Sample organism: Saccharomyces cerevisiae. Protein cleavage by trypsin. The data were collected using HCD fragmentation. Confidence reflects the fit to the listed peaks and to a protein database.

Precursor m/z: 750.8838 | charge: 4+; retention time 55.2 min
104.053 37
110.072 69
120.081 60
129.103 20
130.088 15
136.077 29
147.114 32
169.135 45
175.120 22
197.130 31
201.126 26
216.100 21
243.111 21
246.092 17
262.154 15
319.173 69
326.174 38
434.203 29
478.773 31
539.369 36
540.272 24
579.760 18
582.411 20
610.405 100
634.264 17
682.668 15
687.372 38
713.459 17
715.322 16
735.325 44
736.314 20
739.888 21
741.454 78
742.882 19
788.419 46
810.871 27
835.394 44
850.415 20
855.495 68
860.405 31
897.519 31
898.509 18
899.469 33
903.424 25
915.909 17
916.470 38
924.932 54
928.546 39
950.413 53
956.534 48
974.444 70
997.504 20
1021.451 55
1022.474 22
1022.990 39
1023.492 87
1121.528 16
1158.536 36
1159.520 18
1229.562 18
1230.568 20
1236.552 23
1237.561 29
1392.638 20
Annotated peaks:
610.405 b6
741.454 b7
110.072 imm(H)
319.173 y3
855.495 b8
956.534 b9
835.394 y8
928.546 a9
326.174 PVE internal
104.053 imm(M)
539.369 b5
478.773 b9++
434.203 y4
136.077 imm(Y)
540.272 PVEVD internal
175.120 y1
739.888 b14-NH3++
582.411 a6
915.909 y17-NH3++
1121.528 y21-NH3++
262.154 y2
Candidate: RLGVIAMNTPVEVDIYAHANSTNVN[Deamidated]GSR as its M+1 isotope
Est. probability: 90%
Molecular formula: C127H207N39O43S
Calculated mass: 2998.4931 Da
Backbone bonds with an ion: 10 of 27
From protein: Acetyl-CoA hydrolase (ACH1, P32316)
Location: 362-389
Organism: Saccharomyces cerevisiae
Order taken from the database: R1-I5, P10-N20, S21-V24